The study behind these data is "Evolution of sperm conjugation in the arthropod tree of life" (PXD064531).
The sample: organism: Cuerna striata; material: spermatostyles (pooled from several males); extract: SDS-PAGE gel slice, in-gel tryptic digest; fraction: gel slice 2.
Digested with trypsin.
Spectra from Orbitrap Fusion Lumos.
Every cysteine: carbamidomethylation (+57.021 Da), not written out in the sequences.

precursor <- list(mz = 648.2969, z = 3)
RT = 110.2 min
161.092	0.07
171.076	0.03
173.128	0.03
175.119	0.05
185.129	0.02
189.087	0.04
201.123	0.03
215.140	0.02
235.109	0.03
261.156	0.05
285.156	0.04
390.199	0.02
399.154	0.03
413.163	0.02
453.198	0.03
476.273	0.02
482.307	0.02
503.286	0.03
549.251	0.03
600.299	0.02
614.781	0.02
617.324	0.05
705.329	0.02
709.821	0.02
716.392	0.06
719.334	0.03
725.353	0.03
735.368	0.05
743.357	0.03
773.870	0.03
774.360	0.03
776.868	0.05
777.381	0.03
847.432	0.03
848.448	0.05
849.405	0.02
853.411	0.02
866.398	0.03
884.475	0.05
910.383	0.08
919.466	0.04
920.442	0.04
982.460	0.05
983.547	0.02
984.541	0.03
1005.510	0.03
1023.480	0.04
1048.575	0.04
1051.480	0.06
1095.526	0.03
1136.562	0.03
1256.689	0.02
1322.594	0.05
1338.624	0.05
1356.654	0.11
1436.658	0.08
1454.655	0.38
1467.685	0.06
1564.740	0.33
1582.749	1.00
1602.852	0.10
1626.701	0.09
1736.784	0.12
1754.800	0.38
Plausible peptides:
* STGDPESLISAMVNLEGGK with a calcium ion in place of two protons (+37.947 Da) (unlocalised), 90%
Assignments:
y(15): 1582.749
y(17): 1754.800
y(15)-H2O: 1564.740
y(17)-H2O: 1736.784
a(2): 161.092
y(14)-H2O: 1467.685
y(7): 716.392
y(6): 617.324
y(3): 261.156
b(2): 189.087
y(10): 1005.510
y(8): 847.432
int. SL-CO: 173.128
y(14)²⁺: 743.357
int. SL: 201.123
y(5): 503.286
b(2)-H2O: 171.076
y(4): 390.199
y(16)²⁺: 849.405
y(6)-NH3: 600.299